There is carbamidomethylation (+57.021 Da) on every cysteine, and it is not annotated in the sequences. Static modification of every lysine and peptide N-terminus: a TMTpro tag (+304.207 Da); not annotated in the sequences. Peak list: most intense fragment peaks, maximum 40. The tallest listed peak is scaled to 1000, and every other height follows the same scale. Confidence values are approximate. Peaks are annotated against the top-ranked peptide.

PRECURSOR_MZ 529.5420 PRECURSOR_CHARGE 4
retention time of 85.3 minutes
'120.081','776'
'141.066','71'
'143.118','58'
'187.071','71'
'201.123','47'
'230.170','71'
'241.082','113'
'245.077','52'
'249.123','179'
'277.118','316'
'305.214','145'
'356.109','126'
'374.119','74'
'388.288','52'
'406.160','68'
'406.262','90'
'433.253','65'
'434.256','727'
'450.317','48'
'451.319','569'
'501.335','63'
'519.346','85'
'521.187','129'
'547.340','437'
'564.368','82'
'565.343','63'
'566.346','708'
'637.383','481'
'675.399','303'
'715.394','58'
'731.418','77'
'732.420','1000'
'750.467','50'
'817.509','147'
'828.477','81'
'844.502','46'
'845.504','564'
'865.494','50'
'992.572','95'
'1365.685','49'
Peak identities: 451.32 [y1]; 566.35 [y2]; 637.38 [y3]; 750.47 [y4]; 865.49 [y5]; 433.25 [y5(2+)]; 434.26 [b1]; 547.34 [b2]; 675.40 [b3]; 732.42 [b4]; 845.50 [b5]; 992.57 [b6]; 1365.69 [b9]; 715.39 [b4-17]; 828.48 [b5-17]; 406.26 [a1]; 519.35 [a2]; 817.51 [a5]; 187.07 [internal AD]; 245.08 [internal ED]; 249.12 [internal FE-28]; 277.12 [internal FE]; 356.11 [internal EED-18]; 374.12 [internal EED]; 406.16 [internal FEE]; 521.19 [internal FEED]; 120.08 [imm. F]; 305.21 [tag ion]
Suggested sequence: EIQGLFEEDIADK
Reliability: 0.99
Modified residues: only the fixed ones
Backbone bonds with an ion: 11 of 12
Protein: Microtubule-associated protein 2 (Map2, P15146)
Location: 532-544
Precursor neutral mass: 2114.139 Da

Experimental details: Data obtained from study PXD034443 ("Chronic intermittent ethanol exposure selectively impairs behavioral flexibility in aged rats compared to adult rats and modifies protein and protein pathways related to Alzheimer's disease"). Organism(s): Rattus norvegicus. Sample details: material: hippocampus; time: young adult (8 weeks old at start); tmt mix: ethanol gavage and water gavage rats; fraction: 17. Protease used: trypsin. Data were collected on Q Exactive HF.